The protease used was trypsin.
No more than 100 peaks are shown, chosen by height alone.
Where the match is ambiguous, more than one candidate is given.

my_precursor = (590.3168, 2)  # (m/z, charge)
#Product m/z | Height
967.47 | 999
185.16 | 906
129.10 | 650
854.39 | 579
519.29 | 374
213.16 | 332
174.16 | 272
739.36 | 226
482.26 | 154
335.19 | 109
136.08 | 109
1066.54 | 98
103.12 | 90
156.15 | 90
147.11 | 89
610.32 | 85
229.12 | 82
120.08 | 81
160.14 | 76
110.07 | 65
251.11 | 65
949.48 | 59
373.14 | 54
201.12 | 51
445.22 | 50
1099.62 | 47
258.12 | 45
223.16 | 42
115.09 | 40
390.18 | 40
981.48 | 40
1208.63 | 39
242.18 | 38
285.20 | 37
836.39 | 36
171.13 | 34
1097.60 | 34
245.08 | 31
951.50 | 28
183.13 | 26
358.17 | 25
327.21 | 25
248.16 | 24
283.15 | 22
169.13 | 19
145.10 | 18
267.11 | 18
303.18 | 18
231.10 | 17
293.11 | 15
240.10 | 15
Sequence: LVIDEQFSTK (almost certain, 99%)
Monoisotopic mass: 1178.6183 Da
Matched intensity: 68%
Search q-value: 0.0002
Precursor neutral mass: 1178.619 Da
Residues the ladder does not order: none
Fragment matches:
F immonium 120.08
y1-H2O 129.10
y1 147.11
a2 185.16
b2 213.16
internal DE 245.08
y2 248.16
y3 335.19
internal DEQ 373.14
y4 482.26
y5 610.32
y6 739.36
y7-H2O 836.39
y7 854.39
y8 967.47
y9 1066.54